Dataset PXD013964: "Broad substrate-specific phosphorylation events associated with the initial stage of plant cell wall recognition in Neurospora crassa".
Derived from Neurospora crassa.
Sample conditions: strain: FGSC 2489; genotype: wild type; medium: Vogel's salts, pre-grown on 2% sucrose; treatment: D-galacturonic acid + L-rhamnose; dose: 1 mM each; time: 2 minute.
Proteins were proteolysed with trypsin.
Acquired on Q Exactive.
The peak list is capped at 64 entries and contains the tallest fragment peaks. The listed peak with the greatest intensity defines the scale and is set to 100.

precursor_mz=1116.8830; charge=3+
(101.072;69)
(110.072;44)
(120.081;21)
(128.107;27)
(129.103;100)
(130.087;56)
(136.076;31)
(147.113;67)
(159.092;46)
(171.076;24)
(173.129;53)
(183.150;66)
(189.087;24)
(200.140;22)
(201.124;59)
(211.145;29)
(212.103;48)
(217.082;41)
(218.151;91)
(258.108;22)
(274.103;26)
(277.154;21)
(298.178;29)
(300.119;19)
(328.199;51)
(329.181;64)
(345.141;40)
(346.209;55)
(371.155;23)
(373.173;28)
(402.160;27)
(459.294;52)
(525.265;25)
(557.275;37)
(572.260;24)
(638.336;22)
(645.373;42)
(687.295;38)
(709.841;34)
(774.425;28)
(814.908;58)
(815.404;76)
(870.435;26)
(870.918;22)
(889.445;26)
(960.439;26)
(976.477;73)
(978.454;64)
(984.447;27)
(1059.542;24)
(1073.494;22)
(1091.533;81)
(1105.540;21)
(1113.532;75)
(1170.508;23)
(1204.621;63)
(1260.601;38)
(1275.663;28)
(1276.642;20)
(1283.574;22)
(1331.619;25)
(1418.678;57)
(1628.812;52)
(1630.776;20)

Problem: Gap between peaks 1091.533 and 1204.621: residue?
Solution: Here the gap is 113.088, a match for leucine or isoleucine (L/I) with its residue mass of 113.084.

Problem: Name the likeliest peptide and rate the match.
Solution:
#1 VTGDQADKYLIATSEQPISAFHSDEWLQAK, probability 99%

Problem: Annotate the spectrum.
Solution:
y1: 147.113
y2: 218.151
y3: 346.209
y4: 459.294
y5: 645.373
y6: 774.425
y7: 889.445
y8: 976.477
y9: 1113.532
y9(2+): 557.275
y10: 1260.601
y12: 1418.678
y12(2+): 709.841
y14: 1628.812
y14(2+): 814.908
b2: 201.124
b4: 373.173
b7: 687.295
b9: 978.454
b10: 1091.533
b11: 1204.621
b12: 1275.663
b12(2+): 638.336
y1-H2O: 129.103
y1-NH3: 130.087
y2-H2O: 200.140
y3-H2O: 328.199
y3-NH3: 329.181
y15-NH3(2+): 870.435
b9-H2O: 960.439
a2: 173.129
int. TS-H2O: 171.076
int. PI-CO: 183.150
int. TS: 189.087
int. PI: 211.145
int. SE: 217.082
int. EQ: 258.108
int. TGD: 274.103
int. YL: 277.154
int. PIS: 298.178
int. SEQ: 345.141
int. TGDQ: 402.160
immonium Q: 101.072
immonium H: 110.072
immonium F: 120.081
immonium Y: 136.076
immonium W: 159.092
y14(2+) 13C: 815.404

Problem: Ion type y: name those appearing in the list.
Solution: y1, y2, y3, y4, y5, y6, y7, y8, y9, y10, y12 and y14.